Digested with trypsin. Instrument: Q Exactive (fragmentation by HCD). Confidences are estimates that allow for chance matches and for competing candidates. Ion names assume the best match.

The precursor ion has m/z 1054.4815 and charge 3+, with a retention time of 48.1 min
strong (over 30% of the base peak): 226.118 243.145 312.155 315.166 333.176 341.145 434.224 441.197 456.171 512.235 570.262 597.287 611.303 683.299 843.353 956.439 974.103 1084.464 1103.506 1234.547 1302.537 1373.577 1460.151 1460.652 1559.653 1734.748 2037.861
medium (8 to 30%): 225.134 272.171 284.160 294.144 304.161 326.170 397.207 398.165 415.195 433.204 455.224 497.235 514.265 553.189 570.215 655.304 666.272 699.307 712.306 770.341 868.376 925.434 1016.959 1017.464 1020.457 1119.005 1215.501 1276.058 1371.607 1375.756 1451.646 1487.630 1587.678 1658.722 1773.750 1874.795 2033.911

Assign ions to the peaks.
y3 +EGK 333.176, y4 +T 434.224, y5 +Y 597.287, y7 +MD 843.353, y8 +I 956.439, y9 +F 1103.506, y10 +M 1234.547, y11 +H 1371.607, y13 +TD 1587.678, y14 +F 1734.748, y17^2 +GQI 1016.959, y19^2 +GF 1119.005, y25^2 1460.151, b2 +NK 243.145, b4 +PD 455.224, b8 925.434, y3-H2O 315.166, y25-NH3^2 1451.646, b2-H2O 225.134, b2-NH3 226.118, b6-NH3^2 341.145, b7-NH3^2 398.165, PDQD internal 456.171, PDQDN internal 570.215, PDQDNL internal 683.299, y17^2 13C 1017.464, y25^2 13C 1460.652

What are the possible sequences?
NKPDQDNLGFGQIFTDHMFIMDYTEGK
How sure: confident, 99%
Likely interfering peptide: DPVEAVTGANAVYTDVWASMGQEAEHEER, charge 3, m/z 1054.48; its peaks: y2 304.161, b3 312.155, y3 433.204, b4 441.197, b5 512.235, y4 570.262, b6 611.303, y5 699.307, y6 770.341, y9 1084.464, y10 1215.501, y11 1302.537, y12 1373.577, y13 1559.653, y14 1658.722, y15 1773.750, y16 1874.795, y17 2037.861